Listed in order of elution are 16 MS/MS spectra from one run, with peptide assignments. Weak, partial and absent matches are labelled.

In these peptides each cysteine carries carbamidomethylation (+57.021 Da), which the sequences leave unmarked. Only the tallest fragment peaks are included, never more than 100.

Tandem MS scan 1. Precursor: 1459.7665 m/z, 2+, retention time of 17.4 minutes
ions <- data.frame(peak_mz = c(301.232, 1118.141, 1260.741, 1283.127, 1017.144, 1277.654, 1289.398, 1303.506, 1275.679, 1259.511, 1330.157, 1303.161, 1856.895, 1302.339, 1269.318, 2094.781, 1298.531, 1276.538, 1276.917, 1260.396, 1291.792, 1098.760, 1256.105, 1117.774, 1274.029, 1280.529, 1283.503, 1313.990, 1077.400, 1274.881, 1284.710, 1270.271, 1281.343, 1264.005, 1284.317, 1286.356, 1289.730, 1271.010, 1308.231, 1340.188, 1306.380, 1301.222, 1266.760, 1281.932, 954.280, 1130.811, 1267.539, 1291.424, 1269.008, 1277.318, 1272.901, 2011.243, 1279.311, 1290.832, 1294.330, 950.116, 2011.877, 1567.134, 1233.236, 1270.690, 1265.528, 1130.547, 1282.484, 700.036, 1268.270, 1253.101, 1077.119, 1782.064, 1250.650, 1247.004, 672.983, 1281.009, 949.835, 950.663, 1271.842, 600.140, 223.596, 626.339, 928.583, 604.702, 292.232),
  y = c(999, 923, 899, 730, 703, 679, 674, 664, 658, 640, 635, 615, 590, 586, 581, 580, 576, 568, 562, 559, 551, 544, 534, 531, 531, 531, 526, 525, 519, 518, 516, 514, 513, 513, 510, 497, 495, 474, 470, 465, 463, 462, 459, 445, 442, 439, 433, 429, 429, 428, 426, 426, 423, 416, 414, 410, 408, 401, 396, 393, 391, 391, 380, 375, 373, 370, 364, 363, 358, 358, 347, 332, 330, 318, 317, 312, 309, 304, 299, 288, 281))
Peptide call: unassigned
Neutral mass: 2917.518 Da

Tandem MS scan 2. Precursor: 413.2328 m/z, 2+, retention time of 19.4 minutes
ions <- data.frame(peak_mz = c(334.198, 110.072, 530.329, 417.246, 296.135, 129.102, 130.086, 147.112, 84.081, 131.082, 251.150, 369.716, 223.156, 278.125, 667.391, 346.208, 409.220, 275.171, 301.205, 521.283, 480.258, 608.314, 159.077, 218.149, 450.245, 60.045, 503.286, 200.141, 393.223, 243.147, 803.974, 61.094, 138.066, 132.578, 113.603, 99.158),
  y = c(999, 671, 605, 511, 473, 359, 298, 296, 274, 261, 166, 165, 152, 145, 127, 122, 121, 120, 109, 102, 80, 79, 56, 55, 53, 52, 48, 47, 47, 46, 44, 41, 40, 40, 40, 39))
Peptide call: no confident match
Neutral mass: 824.451 Da

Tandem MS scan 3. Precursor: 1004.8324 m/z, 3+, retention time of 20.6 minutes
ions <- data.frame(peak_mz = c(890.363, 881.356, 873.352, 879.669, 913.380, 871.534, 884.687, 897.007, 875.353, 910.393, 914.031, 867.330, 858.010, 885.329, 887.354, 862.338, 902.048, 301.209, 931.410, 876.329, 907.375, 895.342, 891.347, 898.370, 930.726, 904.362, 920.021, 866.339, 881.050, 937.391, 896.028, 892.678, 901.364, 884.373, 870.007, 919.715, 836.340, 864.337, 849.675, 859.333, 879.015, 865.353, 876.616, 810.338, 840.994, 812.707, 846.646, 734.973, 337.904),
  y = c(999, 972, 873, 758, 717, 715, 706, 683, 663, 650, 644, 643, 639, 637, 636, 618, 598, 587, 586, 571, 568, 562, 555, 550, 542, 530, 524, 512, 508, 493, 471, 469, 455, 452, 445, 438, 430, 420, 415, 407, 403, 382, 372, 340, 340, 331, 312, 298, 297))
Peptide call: no peptide assigned
Neutral mass: 3011.475 Da

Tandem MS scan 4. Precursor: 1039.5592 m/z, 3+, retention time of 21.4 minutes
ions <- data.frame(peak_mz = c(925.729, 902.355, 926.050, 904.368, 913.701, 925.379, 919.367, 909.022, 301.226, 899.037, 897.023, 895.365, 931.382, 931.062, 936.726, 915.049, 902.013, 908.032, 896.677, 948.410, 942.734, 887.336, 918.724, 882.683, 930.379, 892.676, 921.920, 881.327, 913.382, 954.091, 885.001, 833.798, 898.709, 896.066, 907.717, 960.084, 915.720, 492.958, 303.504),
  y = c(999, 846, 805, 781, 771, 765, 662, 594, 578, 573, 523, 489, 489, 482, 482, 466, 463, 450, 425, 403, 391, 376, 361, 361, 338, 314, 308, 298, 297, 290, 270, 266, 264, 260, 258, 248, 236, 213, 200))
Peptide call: no confident match
Neutral mass: 3115.656 Da

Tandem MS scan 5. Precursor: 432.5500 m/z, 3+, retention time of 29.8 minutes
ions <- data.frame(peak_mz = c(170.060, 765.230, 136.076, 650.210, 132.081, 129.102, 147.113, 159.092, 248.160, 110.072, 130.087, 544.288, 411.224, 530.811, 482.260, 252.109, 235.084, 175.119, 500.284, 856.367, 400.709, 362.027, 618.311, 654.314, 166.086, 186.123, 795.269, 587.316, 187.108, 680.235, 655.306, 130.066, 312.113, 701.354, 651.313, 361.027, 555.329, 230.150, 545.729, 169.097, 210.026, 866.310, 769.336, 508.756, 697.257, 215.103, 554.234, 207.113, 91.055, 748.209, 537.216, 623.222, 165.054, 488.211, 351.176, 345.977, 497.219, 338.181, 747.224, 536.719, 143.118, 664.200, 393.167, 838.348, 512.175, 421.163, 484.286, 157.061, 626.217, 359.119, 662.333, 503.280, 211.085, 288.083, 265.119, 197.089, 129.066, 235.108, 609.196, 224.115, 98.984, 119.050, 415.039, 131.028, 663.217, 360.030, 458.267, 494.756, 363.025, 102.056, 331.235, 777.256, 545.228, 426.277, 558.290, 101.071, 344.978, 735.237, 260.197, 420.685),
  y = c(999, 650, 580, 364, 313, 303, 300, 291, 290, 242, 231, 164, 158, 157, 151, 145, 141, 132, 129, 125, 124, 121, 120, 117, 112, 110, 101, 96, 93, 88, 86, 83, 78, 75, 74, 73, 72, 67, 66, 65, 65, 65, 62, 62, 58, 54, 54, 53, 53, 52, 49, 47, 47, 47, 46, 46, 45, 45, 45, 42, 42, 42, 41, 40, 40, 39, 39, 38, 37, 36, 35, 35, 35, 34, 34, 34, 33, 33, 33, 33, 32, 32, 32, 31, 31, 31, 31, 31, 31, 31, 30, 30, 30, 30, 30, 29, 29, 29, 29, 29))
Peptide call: unassigned
Neutral mass: 1294.628 Da

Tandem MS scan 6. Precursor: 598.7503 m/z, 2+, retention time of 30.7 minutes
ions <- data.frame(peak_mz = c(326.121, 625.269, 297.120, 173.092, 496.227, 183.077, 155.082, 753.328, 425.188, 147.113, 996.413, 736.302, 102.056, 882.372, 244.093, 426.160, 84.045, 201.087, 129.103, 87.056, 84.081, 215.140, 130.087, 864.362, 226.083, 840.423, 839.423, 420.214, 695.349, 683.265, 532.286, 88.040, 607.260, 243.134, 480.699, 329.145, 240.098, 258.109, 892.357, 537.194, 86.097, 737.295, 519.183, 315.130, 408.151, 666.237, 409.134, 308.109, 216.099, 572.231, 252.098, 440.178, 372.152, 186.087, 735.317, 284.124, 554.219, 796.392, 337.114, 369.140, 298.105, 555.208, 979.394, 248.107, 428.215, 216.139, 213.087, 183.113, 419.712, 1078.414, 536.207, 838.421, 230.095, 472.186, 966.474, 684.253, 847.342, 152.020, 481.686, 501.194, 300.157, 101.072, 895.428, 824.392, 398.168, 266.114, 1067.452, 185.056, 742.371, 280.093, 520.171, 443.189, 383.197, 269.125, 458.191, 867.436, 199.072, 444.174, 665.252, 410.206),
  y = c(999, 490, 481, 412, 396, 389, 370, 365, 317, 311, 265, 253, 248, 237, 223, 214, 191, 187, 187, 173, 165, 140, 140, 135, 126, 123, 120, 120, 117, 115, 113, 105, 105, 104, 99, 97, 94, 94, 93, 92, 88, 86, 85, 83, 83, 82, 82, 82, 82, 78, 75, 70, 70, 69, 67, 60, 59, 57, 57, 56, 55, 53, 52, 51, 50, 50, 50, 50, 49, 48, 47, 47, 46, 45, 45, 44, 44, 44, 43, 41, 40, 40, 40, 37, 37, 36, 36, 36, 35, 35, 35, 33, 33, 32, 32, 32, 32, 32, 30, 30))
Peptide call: not identified
Neutral mass: 1195.486 Da

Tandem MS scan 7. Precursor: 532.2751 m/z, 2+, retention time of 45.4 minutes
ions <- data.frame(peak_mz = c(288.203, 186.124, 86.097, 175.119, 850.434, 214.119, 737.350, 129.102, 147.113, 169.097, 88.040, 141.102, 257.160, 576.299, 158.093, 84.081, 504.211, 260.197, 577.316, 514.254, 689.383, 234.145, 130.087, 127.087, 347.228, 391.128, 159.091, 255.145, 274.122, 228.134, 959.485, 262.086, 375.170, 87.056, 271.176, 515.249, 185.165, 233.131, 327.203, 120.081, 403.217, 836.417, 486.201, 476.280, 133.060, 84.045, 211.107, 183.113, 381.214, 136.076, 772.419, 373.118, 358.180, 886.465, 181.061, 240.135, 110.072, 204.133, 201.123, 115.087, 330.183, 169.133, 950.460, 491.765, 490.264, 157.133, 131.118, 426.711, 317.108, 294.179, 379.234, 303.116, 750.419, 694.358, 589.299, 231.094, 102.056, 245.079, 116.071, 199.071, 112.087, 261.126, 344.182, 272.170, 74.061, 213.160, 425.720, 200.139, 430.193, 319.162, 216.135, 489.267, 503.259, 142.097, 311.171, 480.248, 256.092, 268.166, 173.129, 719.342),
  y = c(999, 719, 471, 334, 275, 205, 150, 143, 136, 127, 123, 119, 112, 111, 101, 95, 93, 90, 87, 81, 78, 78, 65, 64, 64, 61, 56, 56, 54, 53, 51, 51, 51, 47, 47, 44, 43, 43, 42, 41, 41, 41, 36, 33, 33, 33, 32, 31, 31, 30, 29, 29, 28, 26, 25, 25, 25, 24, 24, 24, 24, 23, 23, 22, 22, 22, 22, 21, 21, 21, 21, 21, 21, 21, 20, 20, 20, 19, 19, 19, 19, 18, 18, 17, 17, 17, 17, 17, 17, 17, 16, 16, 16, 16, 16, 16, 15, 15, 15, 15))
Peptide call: NVLCTEISK
Estimated confidence: strong
Other candidates: none
Bonds covered: 6 of 8 | Neutral mass: 1062.536 Da | Stretches of unproven order: N1-V2, T5-E6
Peak assignments: 186.12 (a2), 86.10 (immonium L/I), 850.43 (y7), 214.12 (b2), 737.35 (y6), 129.10 (y1-H2O), 147.11 (y1), 84.08 (immonium K-NH3), 504.21 (int LCTE), 577.32 (y5), 234.15 (y2), 130.09 (y1-NH3), 347.23 (y3), 391.13 (int CTE), 375.17 (int LCT), 87.06 (a1), 327.20 (b3), 84.05 (immonium E-H2O), 373.12 (int CTE-H2O), 102.06 (immonium E), 344.18 (int TEI), 74.06 (immonium T), 425.72 (y7^2), 216.14 (y2-H2O), 719.34 (y6-H2O)

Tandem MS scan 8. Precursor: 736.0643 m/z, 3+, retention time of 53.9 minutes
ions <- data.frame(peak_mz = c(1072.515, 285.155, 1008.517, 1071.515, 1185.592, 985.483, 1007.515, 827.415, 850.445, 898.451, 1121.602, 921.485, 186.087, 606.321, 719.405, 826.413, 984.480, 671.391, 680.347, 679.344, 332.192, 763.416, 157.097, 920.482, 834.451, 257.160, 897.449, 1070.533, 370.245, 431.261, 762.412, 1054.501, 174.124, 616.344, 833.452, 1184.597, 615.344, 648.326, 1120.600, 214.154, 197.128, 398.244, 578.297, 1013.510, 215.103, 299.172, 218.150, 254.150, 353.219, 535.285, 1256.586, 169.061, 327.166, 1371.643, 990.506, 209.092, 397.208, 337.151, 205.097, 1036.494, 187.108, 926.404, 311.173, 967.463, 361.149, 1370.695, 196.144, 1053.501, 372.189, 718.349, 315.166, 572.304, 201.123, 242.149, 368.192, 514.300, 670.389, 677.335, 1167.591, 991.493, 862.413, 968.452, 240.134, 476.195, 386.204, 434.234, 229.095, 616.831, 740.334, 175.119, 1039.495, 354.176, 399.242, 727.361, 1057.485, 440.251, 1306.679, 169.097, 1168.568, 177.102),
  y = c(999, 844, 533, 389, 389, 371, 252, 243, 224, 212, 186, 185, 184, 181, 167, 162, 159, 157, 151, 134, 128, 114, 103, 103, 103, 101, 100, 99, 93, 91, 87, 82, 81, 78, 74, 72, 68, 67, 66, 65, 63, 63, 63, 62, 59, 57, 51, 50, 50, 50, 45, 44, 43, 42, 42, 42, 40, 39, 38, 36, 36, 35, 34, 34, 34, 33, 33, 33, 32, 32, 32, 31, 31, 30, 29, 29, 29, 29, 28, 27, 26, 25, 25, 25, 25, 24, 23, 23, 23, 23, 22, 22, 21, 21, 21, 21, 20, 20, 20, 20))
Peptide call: none found
Neutral mass: 2205.171 Da
Several fragments fit a peptide of similar m/z: VDADGYMIATSATR [z=2] - 175.12 (y1), 215.10 (b2), 434.23 (y4), 535.29 (y5), 606.32 (y6), 719.41 (y7), 850.45 (y8), 1013.51 (y9), 1070.53 (y10), 1256.59 (y12)

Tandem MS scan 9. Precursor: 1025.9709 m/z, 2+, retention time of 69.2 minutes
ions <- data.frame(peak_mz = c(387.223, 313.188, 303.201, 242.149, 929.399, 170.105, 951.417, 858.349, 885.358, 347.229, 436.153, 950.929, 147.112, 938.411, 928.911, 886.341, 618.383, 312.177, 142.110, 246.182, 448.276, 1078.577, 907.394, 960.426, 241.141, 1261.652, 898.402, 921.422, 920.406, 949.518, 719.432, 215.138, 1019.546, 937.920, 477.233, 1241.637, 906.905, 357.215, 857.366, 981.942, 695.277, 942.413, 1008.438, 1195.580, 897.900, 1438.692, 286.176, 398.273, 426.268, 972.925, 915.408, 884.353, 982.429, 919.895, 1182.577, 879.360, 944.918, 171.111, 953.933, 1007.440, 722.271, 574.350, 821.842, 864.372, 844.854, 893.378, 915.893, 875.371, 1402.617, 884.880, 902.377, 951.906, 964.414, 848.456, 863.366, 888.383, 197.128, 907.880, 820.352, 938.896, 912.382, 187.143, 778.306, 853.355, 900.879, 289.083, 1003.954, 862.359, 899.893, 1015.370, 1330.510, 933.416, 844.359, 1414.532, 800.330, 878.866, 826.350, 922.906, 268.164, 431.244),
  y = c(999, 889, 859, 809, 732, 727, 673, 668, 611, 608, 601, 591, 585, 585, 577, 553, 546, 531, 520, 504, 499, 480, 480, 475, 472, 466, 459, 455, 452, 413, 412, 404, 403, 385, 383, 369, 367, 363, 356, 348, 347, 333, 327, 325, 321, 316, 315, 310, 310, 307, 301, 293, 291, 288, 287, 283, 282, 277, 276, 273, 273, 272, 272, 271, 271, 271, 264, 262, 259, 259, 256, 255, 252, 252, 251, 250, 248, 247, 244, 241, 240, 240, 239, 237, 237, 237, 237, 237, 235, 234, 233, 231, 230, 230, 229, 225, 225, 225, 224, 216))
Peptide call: not identified
Neutral mass: 2049.927 Da

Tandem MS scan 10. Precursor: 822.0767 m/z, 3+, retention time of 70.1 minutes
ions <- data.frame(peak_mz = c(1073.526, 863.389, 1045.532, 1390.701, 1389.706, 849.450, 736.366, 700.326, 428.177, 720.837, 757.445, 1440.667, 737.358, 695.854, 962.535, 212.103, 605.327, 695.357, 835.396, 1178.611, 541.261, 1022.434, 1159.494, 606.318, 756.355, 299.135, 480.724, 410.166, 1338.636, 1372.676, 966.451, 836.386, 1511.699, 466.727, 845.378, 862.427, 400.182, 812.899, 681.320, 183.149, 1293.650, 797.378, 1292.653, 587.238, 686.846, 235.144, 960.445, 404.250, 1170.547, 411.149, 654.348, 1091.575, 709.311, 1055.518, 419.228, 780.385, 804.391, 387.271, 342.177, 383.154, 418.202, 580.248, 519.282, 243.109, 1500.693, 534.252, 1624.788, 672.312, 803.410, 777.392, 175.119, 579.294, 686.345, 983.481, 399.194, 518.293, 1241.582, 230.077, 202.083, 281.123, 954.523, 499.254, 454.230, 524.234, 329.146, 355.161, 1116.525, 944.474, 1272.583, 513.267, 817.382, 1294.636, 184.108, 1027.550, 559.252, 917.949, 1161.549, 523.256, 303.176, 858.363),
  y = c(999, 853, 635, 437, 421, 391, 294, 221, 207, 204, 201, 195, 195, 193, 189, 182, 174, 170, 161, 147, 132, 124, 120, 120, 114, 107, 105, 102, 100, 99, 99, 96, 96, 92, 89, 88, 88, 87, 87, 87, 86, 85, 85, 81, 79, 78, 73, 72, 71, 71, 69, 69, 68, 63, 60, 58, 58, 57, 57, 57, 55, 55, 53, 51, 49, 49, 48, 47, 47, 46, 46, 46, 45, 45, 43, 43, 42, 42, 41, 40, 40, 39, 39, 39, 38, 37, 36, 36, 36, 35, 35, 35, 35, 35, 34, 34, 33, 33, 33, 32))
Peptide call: unknown
Neutral mass: 2463.208 Da

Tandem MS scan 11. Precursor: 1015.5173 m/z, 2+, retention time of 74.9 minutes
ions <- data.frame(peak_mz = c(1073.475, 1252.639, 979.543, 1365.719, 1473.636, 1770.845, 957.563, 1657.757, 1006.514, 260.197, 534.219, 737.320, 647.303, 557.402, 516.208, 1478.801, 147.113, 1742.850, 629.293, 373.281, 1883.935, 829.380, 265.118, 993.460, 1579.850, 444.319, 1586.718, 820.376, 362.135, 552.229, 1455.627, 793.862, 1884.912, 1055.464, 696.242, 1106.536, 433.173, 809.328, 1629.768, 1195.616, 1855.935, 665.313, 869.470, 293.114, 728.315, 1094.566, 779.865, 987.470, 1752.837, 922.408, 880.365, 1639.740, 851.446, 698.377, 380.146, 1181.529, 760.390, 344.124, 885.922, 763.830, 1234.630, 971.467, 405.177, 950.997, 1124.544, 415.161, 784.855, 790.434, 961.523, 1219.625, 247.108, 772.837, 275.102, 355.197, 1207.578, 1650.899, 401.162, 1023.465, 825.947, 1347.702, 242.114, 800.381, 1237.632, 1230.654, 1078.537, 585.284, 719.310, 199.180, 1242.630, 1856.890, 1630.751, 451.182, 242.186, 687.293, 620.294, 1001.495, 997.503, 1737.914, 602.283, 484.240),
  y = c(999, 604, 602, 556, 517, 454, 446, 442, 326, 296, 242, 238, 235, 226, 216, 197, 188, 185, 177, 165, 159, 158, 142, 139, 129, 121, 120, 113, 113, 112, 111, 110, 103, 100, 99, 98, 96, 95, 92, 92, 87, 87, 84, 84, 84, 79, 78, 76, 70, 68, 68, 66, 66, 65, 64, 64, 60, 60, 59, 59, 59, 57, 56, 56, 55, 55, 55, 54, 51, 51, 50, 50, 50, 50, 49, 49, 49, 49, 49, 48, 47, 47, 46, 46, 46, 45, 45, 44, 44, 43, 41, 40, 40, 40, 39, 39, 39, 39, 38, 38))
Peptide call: none found
Neutral mass: 2029.020 Da

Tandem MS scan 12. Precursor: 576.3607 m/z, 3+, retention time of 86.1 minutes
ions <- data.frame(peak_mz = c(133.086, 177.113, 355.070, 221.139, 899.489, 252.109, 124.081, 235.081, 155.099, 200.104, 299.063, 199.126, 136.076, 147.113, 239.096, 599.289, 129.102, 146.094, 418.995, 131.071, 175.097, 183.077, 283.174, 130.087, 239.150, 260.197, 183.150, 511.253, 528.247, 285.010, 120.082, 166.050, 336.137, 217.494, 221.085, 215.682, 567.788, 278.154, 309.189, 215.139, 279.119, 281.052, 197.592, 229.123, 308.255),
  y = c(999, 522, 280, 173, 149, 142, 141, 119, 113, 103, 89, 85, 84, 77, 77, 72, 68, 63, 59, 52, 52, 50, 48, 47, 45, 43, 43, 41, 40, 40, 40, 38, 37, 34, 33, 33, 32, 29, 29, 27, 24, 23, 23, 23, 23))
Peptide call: not identified
Neutral mass: 1726.060 Da

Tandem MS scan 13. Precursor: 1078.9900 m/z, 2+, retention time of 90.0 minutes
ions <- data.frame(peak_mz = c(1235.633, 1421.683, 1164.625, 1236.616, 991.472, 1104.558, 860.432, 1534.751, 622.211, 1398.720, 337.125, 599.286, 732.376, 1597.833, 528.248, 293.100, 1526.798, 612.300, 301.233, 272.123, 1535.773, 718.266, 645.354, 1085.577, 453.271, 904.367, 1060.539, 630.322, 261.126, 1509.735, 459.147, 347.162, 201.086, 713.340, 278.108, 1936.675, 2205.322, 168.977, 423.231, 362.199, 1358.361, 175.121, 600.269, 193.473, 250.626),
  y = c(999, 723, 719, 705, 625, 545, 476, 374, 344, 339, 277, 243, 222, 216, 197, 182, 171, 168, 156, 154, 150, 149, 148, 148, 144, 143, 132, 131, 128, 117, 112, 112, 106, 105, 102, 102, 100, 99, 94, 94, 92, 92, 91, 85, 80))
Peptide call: no peptide assigned
Neutral mass: 2155.965 Da

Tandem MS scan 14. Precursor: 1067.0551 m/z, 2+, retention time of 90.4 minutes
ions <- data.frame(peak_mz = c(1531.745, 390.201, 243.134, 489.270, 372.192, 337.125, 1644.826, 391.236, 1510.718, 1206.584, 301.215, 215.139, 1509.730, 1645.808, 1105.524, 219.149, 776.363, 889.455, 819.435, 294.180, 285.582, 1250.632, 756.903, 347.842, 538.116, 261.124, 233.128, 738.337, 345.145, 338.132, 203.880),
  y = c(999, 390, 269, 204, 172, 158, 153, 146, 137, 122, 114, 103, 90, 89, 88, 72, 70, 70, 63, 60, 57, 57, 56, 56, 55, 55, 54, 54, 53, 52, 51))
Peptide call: ELFVLPDITSELSDLEANK
Estimated confidence: strong
Other candidates: none
Bonds covered: 8 of 18 | Neutral mass: 2132.096 Da | Stretches of unproven order: E1-L2, P6-I8, S10-E11, S13-K19
Peak assignments: 1531.75 (y14), 390.20 (b3), 243.13 (b2), 489.27 (b4), 372.19 (b3-H2O), 1644.83 (y15), 1206.58 (y11), 215.14 (a2), 1105.52 (y10), 776.36 (y7), 889.46 (y8)

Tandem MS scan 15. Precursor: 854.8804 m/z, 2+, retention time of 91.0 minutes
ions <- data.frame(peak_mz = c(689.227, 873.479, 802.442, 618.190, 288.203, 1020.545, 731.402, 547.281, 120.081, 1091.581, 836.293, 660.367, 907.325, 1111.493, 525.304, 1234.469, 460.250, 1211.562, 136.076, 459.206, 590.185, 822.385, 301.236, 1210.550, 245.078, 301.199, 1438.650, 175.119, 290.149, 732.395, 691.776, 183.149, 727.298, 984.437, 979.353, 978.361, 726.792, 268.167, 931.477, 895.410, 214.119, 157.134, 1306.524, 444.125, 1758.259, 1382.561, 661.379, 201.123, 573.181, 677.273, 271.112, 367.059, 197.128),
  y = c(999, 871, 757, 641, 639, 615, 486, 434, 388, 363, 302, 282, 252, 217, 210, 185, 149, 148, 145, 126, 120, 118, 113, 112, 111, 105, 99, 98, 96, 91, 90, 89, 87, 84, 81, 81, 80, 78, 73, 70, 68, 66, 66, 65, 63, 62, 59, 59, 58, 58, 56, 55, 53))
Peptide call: not identified
Neutral mass: 1707.746 Da

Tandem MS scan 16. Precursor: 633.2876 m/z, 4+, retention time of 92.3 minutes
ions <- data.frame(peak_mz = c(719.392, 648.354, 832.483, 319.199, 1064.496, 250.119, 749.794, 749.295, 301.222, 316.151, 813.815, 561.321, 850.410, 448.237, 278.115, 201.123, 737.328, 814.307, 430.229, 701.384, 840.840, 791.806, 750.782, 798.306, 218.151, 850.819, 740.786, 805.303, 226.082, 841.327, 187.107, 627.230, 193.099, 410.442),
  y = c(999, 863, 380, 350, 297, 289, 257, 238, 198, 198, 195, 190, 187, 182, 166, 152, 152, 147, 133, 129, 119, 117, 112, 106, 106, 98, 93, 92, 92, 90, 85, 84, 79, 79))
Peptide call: no peptide assigned
Neutral mass: 2529.121 Da

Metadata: Species of origin: Segatella baroniae B14. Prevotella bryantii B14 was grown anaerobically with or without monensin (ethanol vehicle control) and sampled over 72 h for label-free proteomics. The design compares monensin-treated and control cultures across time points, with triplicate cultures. Sample conditions: strain: B14; material: cells; medium: M2-B. Protease used: trypsin. Spectra from Q Exactive HF, fragmentation method HCD.